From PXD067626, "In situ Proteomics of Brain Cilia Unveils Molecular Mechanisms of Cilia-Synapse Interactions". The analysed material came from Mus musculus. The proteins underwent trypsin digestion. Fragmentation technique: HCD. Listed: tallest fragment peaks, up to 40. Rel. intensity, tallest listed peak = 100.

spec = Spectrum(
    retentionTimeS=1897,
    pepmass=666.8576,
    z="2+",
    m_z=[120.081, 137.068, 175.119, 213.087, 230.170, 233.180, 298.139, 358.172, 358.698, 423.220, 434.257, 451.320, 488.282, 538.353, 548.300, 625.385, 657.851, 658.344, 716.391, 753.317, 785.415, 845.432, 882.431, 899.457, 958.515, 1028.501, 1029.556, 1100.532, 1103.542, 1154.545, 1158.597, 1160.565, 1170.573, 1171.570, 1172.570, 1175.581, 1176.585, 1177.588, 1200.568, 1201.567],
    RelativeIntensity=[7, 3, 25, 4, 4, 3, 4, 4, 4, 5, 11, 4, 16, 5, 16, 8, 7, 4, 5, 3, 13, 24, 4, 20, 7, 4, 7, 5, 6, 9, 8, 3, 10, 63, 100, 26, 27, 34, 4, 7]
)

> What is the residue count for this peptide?
Its length is 9 residues.

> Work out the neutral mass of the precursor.
Taking the proton mass 1.00728 off the m/z and then multiplying by 2 gives 1331.701 Da.

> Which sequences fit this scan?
{"[TMTpro]-ENPAELAER": "high"}

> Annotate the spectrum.
175.119 y1, 488.282 y4, 785.415 y7, 899.457 y8, 434.257 b1, 548.300 b2, 716.391 b4, 845.432 b5, 958.515 b6, 1029.556 b7, 1158.597 b8, 358.172 y3-17, 882.431 y8-17, 657.851 parent-18^2+, 658.344 parent-17^2+, 298.139 internal PAE